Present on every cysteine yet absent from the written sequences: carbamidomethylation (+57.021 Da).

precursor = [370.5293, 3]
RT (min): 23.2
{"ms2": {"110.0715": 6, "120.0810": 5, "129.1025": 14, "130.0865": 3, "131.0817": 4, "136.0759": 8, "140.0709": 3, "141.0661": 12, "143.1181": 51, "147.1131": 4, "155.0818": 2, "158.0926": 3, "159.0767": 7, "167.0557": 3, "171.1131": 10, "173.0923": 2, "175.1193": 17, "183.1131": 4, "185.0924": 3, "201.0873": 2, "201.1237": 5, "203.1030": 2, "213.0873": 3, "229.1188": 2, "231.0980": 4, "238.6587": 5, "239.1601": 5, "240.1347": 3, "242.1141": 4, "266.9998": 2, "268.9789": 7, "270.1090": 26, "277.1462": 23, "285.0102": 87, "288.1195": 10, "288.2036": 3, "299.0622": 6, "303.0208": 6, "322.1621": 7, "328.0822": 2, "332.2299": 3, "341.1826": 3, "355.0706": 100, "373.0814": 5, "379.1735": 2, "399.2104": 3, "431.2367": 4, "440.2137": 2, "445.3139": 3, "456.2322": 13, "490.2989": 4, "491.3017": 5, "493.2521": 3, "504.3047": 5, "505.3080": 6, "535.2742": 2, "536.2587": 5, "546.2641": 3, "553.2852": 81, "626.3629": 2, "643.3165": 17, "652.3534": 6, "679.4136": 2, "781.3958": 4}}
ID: GLGTEVPGSHR (prob. 99%)
Modified residues: none | Molecular formula: C46H76N16O16 | Share of listed intensity explained: 41% | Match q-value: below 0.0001 | Measured neutral mass: 1108.566 Da | Residues whose order the peaks leave open: G1-L2, G3-T4, S9-H10
Assignments: y5 at 553.2852, a2 at 143.1181, int. GTE-H2O at 270.1090, y5²⁺ at 277.1462, y1 at 175.1193, y4 at 456.2322, int. GTE at 288.1195, b2 at 171.1131, Imm-H at 110.0715, y6 at 652.3534, y5-NH3 at 536.2587, y7 at 781.3958, int. PGS at 242.1141, int. VPGS at 341.1826, y3 at 399.2104, y1-NH3 at 158.0926, y5-H2O at 535.2742, b5-H2O at 440.2137, int. PGSH at 379.1735

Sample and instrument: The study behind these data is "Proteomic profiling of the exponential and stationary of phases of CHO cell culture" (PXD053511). The sample is from Cricetulus griseus. Experimental condition: strain: CHO-K1GS (non-antibody producing); material: cell pellet; medium: CD FortiCHO with 4 mM L-glutamine; treatment: cycloheximide before harvest; dose: 100 µg/ml for 5 min; time: 96 h (exponential phase). The sample was digested using trypsin. Measured on Orbitrap Eclipse (HCD).